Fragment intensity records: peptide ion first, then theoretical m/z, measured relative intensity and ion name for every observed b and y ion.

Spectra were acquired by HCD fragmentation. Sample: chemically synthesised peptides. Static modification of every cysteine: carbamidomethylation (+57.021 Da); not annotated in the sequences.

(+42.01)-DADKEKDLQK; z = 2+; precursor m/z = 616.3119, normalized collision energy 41
147.113 ; intensité 100 (y1)
229.082 ; intensité 59 (b2)
275.171 ; intensité 30 (y2)
344.109 ; intensité 15 (b3)
388.255 ; intensité 47 (y3)
422.688 ; intensité 16 (b7^2)
444.761 ; intensité 23 (y7^2)
502.275 ; intensité 15 (y8^2)
503.282 ; intensité 34 (y4)
537.793 ; intensité 37 (y9^2)
601.246 ; intensité 58 (b5)
631.377 ; intensité 31 (y5)
760.420 ; intensité 40 (y6)
844.368 ; intensité 26 (b7)
888.515 ; intensité 10 (y7)
1003.542 ; intensité 23 (y8)

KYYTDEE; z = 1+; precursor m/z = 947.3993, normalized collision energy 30
148.060 ; intensité 12 (y1)
277.103 ; intensité 24 (y2)
292.166 ; intensité 29 (b2)
392.130 ; intensité 26 (y3)
455.229 ; intensité 98 (b3)
493.178 ; intensité 28 (y4)
556.277 ; intensité 36 (b4)
656.241 ; intensité 61 (y5)
671.304 ; intensité 100 (b5)
800.346 ; intensité 53 (b6)
819.304 ; intensité 24 (y6)

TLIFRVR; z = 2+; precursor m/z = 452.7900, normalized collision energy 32
175.119 ; intensité 80 (y1)
215.139 ; intensité 100 (b2)
274.187 ; intensité 20 (y2)
289.182 ; intensité 11 (y4^2)
328.223 ; intensité 11 (b3)
345.724 ; intensité 50 (y5^2)
402.266 ; intensité 50 (y6^2)
430.288 ; intensité 11 (y3)
577.357 ; intensité 54 (y4)
631.393 ; intensité 48 (b5)
690.441 ; intensité 70 (y5)
730.461 ; intensité 14 (b6)
803.525 ; intensité 5 (y6)